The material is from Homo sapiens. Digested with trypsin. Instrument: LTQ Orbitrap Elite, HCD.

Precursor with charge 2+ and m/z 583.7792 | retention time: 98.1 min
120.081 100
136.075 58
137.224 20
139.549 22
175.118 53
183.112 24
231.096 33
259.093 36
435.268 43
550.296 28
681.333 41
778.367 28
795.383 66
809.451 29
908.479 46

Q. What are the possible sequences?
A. EELNMDLFR [99%]

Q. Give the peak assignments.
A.
120.081 → immonium F
175.118 → y1
231.096 → a2
259.093 → b2
435.268 → y3
550.296 → y4
681.333 → y5
778.367 → y6-NH3
795.383 → y6
908.479 → y7

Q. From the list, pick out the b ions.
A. b2.